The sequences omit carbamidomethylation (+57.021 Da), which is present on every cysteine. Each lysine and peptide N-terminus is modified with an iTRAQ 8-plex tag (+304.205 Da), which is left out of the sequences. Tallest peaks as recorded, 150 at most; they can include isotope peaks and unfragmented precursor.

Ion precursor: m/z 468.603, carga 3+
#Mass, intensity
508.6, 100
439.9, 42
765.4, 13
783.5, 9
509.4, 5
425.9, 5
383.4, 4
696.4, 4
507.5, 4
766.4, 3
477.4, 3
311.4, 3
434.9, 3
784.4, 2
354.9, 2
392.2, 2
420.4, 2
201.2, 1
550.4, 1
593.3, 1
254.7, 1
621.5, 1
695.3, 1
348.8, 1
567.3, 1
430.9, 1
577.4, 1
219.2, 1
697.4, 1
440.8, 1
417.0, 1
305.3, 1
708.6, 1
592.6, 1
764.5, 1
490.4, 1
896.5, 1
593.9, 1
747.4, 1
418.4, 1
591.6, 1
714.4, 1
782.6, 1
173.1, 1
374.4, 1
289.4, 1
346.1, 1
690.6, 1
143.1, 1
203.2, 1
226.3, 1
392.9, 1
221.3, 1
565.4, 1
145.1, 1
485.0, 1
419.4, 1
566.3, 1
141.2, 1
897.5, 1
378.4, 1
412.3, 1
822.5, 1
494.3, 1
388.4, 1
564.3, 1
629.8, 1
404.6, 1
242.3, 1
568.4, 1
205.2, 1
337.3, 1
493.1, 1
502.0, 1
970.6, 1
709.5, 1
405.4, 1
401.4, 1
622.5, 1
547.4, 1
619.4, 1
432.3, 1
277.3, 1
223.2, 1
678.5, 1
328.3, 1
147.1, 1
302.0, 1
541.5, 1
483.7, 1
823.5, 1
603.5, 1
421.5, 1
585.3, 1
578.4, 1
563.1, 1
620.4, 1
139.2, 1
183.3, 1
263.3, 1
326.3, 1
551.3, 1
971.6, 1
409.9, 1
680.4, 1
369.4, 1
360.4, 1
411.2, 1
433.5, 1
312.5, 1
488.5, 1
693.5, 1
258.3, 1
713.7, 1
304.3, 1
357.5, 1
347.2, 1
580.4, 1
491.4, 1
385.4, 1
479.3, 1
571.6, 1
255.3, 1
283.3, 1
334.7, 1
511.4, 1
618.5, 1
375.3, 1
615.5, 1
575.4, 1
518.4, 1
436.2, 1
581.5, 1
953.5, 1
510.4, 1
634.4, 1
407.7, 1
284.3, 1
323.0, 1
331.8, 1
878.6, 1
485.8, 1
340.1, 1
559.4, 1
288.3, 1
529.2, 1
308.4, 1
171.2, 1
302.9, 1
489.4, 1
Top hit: DFESLGK (prob. 0.99)
Mods: only the fixed ones | Molecular formula: C49[13C]14H102N14[15N]2O19 | Share of listed intensity explained: 78% | Backbone bonds with an ion: 4 of 6 | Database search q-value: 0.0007 | Source protein: Calsyntenin-3 (Clstn3, Q8R553) | Precursor neutral mass: 1402.787 Da | Residues the ladder does not order: D1-E3
Fragment ions:
311.4,y3^2
354.9,y4^2
383.4,b4-H2O^2
439.9,b5-H2O^2
477.4,b6^2
508.6,y2
509.4,y2+i
696.4,b3
697.4,b3+i
765.4,b4-H2O
766.4,b4-H2O+i
783.5,b4
784.4,b4+i

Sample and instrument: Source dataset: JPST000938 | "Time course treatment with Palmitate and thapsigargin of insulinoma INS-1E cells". The sample was prepared from Rattus rattus. The proteins had been digested by trypsin. MS instrument: LTQ Orbitrap Velos | fragmentation: CID. Low-resolution MS/MS; allow 0.5 m/z on fragment masses.